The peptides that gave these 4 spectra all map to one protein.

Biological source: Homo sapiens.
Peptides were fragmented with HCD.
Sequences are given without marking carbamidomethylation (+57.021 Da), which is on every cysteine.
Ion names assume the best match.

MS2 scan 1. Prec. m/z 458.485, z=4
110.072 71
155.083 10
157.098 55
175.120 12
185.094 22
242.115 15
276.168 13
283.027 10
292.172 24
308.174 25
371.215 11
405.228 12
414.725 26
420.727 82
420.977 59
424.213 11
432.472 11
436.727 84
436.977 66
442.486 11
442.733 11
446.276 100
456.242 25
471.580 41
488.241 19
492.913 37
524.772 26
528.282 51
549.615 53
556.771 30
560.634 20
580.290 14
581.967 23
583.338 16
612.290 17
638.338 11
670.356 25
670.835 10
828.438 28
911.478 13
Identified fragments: 446.276: y_4, 436.727: y_16++++, 110.072: imm H, 436.977: y_16++++ iso1, 157.098: a_2, 549.615: y_15+++, 492.913: y_13+++, 556.771: y_10++, 828.438: y_8, 414.725: y_8++, 524.772: y_10-CH4SO++, 308.174: internal GLH, 456.242: y_9-CH4SO++, 292.172: y_5++, 581.967: y_16+++, 185.094: b_2, 488.241: y_9++, 612.290: y_11-NH3++, 583.338: y_5, 242.115: b_3, 276.168: y_2, 911.478: y_9-CH4SO, 175.120: y_1, 405.228: internal PGLH, 442.486: prec-CH4SO++++, 442.733: prec-CH4SO++++ iso1, 155.083: internal PG
ID: SPGLHVQHM[Oxidation]GTSHGITR, probability 0.99

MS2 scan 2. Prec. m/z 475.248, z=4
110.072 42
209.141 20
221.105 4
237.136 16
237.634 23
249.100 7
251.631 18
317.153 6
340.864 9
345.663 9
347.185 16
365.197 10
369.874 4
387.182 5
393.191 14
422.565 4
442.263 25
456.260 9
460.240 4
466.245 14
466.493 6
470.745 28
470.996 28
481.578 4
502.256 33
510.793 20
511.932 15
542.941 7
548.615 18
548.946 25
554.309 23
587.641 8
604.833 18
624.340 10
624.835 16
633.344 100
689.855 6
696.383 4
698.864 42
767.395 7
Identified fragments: 633.344: y_12++, 110.072: imm H, 698.864: y_13++, 502.256: b_4, 470.745: prec-H2O++++, 470.996: prec-NH3++++, 442.263: y_8++, 554.309: y_10++, 510.793: y_9++, 209.141: a_2, 604.833: y_11++, 251.631: b_4++, 347.185: b_3-H2O, 624.835: y_12-NH3++, 237.136: b_2, 511.932: y_14+++, 466.245: y_13+++, 365.197: b_3, 624.340: y_12-H2O++, 345.663: b_6++, 340.864: y_9+++, 456.260: y_4, 587.641: y_16+++, 767.395: y_14++, 542.941: b_15+++, 317.153: b_5++, 689.855: y_13-H2O++, 387.182: b_7-H2O++, 696.383: y_6-NH3, 369.874: y_10+++, 422.565: y_12+++, 481.578: b_13+++
ID: HVQHMGTSHGITRPSPR, probability 0.99

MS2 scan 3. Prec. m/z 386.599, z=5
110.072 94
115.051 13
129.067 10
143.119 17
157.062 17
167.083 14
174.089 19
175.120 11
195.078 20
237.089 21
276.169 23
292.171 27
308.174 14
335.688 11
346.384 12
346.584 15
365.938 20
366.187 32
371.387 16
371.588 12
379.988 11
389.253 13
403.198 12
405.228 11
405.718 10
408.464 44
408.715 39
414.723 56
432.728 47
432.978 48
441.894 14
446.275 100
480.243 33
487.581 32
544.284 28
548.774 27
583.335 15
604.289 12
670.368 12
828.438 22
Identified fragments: 446.275: y_4, 110.072: imm H, 414.723: y_8++, 480.243: y_9++, 366.187: y_10+++, 487.581: y_13+++, 544.284: y_15+++, 292.171: y_5++, 548.774: y_10++, 276.169: y_2, 828.438: y_8, 174.089: a_2, 346.584: y_16^5 iso1, 583.335: y_5, 441.894: y_12+++, 308.174: internal GLH, 389.253: y_3, 604.289: y_11-NH3++, 346.384: y_16^5, 670.368: y_6, 335.688: y_6++, 175.120: y_1, 405.228: internal PGLH, 405.718: y_8-H2O++
ID: NSPGLHVQHMGTSHGITR, probability 0.99

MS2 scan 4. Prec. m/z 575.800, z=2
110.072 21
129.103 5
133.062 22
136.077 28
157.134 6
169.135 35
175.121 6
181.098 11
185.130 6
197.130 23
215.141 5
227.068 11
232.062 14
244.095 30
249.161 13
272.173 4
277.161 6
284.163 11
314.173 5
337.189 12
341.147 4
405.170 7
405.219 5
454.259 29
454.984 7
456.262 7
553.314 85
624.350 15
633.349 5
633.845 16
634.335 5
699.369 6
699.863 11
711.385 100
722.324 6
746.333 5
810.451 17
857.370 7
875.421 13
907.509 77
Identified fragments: 711.385: y_7, 553.314: y_5, 907.509: y_9, 169.135: internal PV-CO, 244.095: b_2, 454.259: y_9++, 197.130: internal PV, 810.451: y_8, 624.350: y_6, 284.163: internal PVS, 227.068: b_2-NH3, 456.262: y_4, 277.161: y_5++, 175.121: y_1, 341.147: b_3, 272.173: y_2
ID: DQPVSAPPSPR, probability 0.99

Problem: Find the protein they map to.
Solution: Coiled-coil domain-containing protein 6 (CCDC6, Q16204).

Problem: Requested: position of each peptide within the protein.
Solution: DQPVSAPPSPR (236-246), NSPGLHVQHMGTSHGITR (394-411), SPGLHVQHMGTSHGITR (395-411), HVQHMGTSHGITRPSPR (399-415).

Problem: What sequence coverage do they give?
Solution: Out of 474 residues, 33; that is 7%.